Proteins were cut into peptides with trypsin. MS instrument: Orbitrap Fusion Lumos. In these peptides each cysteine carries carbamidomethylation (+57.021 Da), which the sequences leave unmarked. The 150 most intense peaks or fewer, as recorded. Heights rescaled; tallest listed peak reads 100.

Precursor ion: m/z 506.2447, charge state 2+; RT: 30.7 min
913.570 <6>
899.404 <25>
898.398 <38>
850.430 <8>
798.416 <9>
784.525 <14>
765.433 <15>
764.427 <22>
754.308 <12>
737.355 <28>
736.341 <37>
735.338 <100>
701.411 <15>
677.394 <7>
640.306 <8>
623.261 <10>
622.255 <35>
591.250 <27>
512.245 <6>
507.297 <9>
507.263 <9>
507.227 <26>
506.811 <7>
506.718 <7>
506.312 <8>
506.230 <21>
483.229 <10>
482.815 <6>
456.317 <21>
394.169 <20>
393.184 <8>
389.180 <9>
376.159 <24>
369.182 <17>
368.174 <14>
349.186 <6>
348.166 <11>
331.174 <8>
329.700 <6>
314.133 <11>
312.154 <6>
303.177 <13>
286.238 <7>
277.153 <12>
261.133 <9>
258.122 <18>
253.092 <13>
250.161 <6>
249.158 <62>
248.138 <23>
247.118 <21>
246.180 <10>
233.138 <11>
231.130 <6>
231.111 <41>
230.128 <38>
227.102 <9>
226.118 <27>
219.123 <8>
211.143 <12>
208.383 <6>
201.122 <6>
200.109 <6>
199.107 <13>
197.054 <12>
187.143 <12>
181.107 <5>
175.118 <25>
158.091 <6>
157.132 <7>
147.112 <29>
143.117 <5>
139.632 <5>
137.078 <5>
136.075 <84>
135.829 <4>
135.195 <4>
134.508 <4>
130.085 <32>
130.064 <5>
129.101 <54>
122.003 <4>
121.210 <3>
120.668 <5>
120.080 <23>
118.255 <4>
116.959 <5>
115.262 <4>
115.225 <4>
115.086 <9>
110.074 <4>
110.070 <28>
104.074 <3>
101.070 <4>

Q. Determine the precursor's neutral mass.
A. M = (m/z − 1.00728) × 2 = 1010.475 Da.

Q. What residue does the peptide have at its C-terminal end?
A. That is arginine (R).

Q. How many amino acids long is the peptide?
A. 7 residues long.

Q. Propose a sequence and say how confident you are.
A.
1) IYLDNW(+31.99)R	highly likely, 90%

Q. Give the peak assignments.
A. 175.118 -> y1+, 393.184 -> y2+, 622.255 -> y4+, 735.338 -> y5+, 368.174 -> y5++, 898.398 -> y6+, 277.153 -> b2+, 158.091 -> y1-NH3+, 376.159 -> y2-NH3+, 249.158 -> a2+, 136.075 -> imm. Y, 137.078 -> imm. Y isotope, 250.161 -> a2+ isotope, 623.261 -> y4+ isotope, 736.341 -> y5+ isotope, 899.404 -> y6+ isotope

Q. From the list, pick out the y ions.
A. y1, y2, y4, y5 and y6.

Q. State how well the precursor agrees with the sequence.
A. A theoretical m/z of 506.2483 puts the error at -7.2 ppm.

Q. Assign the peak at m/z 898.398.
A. At m/z 898.398 the ion is y6+, which denotes the last 6 residues (YLDNWR), charge 1+.